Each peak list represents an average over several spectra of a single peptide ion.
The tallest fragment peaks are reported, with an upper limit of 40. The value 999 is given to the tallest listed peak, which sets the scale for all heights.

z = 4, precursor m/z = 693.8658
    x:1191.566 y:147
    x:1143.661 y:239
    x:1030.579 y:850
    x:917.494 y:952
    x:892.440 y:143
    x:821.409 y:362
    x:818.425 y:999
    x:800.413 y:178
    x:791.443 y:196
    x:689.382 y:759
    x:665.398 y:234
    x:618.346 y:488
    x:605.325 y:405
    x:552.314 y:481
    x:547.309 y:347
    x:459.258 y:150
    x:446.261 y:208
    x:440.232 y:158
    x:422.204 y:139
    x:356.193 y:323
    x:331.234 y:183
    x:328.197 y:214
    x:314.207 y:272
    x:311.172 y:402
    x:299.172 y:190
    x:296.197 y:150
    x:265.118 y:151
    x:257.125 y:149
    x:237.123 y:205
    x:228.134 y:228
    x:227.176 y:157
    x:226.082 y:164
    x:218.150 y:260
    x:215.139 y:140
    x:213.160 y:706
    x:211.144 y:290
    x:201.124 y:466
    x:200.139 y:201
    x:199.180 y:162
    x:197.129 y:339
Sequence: LVTYQTDANGQPVNQILVEAATDIAK [99%]
Elemental formula: C121H198N32O42
Calculated mass: 2771.4341 Da
Share of listed intensity explained: 86%
Cleavages seen: 16 of 25
Taxon: Escherichia coli
Stretches of unproven order: L1-V2, Y4-Q5, T6-D7, N9-Q11, P12-Q15, A25-K26
Annotated peaks:
    x:1191.566 y:147 id:b11
    x:1143.661 y:239 id:y11
    x:1030.579 y:850 id:y10
    x:917.494 y:952 id:y9
    x:892.440 y:143 id:b8
    x:821.409 y:362 id:b7
    x:818.425 y:999 id:y8
    x:800.413 y:178 id:y8-H2O
    x:791.443 y:196 id:y15(2+)
    x:689.382 y:759 id:y7
    x:665.398 y:234 id:int PVNQIL
    x:618.346 y:488 id:y6
    x:605.325 y:405 id:b5
    x:552.314 y:481 id:int PVNQI
    x:547.309 y:347 id:y5
    x:459.258 y:150 id:n/a
    x:446.261 y:208 id:y4
    x:440.232 y:158 id:n/a
    x:422.204 y:139 id:n/a
    x:356.193 y:323 id:int NQI
    x:331.234 y:183 id:y3
    x:328.197 y:214 id:n/a
    x:314.207 y:272 id:b3
    x:311.172 y:402 id:int PVN
    x:299.172 y:190 id:n/a
    x:296.197 y:150 id:b3-H2O
    x:265.118 y:151 id:int TY
    x:257.125 y:149 id:n/a
    x:237.123 y:205 id:int TY-CO
    x:228.134 y:228 id:n/a
    x:227.176 y:157 id:int IL
    x:226.082 y:164 id:n/a
    x:218.150 y:260 id:y2
    x:215.139 y:140 id:n/a
    x:213.160 y:706 id:b2
    x:211.144 y:290 id:n/a
    x:201.124 y:466 id:y2-NH3
    x:200.139 y:201 id:y2-H2O
    x:199.180 y:162 id:int IL-CO
    x:197.129 y:339 id:int PV

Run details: Sample origin: Escherichia coli. Fragmented by HCD.